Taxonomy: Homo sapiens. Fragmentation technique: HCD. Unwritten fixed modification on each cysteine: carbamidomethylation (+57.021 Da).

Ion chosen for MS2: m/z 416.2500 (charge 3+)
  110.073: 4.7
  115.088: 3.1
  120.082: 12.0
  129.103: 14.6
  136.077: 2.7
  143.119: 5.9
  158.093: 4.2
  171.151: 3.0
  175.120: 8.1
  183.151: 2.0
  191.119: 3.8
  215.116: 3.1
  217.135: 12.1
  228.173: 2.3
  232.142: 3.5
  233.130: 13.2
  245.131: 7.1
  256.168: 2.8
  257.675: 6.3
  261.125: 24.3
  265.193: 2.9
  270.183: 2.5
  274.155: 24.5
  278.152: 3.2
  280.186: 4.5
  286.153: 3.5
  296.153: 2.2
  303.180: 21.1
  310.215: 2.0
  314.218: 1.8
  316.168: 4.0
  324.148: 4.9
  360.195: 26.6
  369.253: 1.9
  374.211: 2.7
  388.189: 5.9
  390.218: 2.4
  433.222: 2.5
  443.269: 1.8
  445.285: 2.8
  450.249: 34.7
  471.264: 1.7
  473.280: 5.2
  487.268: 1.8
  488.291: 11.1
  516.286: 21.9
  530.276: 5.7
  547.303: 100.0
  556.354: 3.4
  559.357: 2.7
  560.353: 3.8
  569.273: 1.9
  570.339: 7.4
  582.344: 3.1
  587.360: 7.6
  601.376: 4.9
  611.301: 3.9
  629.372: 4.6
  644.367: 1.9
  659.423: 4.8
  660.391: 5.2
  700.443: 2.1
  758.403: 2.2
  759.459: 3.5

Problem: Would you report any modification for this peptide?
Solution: No, none to report.

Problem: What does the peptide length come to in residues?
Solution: It contains 11 residues.

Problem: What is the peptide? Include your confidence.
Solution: VKPYVLPFAGR [98%]

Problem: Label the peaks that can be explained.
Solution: 175.120 [y1 +R], 232.142 [y2 +G], 303.180 [y3 +A], 450.249 [y4 +F], 547.303 [y5 +P], 274.155 [y5^2+], 660.391 [y6 +L], 759.459 [y7 +V], 228.173 [b2 +VK], 488.291 [b4 +PY], 587.360 [b5 +V], 700.443 [b6 +L], 158.093 [y1-17], 215.116 [y2-17], 286.153 [y3-17], 433.222 [y4-17], 530.276 [y5-17], 471.264 [b4-17], 570.339 [b5-17], 217.135 [PF-28 internal], 233.130 [PY-28 internal], 245.131 [PF internal], 261.125 [PY internal], 310.215 [VLP internal], 316.168 [PFA internal], 360.195 [PYV internal], 473.280 [PYVL internal], 120.082 [imm(F)], 136.077 [imm(Y)]